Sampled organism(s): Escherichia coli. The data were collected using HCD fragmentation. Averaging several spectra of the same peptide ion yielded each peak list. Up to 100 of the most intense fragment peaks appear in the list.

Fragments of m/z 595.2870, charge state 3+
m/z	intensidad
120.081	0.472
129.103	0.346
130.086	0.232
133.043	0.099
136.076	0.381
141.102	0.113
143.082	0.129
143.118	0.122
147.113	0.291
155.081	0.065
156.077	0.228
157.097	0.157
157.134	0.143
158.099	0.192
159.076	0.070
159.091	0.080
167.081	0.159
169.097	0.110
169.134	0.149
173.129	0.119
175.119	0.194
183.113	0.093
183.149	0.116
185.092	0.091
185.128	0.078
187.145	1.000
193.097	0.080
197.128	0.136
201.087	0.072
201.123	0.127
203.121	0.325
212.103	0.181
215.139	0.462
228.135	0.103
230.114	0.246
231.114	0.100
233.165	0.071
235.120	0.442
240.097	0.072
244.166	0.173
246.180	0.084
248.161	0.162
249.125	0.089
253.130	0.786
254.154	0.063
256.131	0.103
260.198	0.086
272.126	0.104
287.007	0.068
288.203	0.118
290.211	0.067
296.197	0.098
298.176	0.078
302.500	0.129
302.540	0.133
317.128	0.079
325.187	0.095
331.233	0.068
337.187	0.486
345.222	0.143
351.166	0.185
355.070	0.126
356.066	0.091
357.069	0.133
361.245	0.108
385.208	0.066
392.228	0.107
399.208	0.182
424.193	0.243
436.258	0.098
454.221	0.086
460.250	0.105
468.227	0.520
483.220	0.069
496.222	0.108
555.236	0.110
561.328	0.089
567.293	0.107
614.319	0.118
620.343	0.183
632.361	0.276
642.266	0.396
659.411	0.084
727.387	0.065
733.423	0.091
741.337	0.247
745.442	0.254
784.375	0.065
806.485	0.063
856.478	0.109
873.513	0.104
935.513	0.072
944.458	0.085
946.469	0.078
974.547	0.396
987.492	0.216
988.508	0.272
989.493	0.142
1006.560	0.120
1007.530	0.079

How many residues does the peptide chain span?
Length: 17 residues.

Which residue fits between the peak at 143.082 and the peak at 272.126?
Difference 129.044, in line with glutamate (E) (residue mass 129.043).

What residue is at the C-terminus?
H (histidine).

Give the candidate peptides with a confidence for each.
AAEQTILC[+57.0215]GVVSMGNPH
Probability: 0.99

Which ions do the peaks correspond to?
y2 253.130, y2-H2O 235.120, y6 642.266, y7 741.337, y4 424.193, y1 156.077, b2 143.082, b6 614.319, y5 555.236, b3 272.126, C(cam) immonium 133.043, b9 944.458, b5-H2O 483.220, b7 727.387